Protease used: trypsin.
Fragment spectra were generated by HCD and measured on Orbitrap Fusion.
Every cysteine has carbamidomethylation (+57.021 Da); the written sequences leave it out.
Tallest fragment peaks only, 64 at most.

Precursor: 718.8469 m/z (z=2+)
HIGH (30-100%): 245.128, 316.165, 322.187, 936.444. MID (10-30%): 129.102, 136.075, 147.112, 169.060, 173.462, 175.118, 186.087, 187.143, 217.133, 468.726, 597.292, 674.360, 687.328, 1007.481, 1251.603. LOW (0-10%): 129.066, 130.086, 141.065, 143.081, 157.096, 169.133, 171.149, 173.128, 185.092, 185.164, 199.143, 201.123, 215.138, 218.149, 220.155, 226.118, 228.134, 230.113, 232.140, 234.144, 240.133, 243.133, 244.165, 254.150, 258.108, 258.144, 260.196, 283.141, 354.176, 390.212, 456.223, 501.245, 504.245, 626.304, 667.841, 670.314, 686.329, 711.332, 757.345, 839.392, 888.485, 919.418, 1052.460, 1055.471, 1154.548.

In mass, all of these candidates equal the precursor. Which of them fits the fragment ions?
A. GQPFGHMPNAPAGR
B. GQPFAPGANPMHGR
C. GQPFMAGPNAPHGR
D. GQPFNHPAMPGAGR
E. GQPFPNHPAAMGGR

Option B. Matched b and y fragment ions: 9 for A, 15 for B, 9 for C, 9 for D and 9 for E.

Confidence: 99%
Fragment annotation: 169.060 is b2-NH3; 175.118 is y1; 186.087 is b2; 226.118 is int. APG; 232.140 is y2; 283.141 is b3; 316.165 is int. PFA; 468.726 is y9^2; 501.245 is b5; 504.245 is y10^2; 597.292 is y5; 626.304 is y12^2; 711.332 is y6; 839.392 is y8; 919.418 is y9-NH3; 936.444 is y9; 1007.481 is y10; 1154.548 is y11; 1251.603 is y12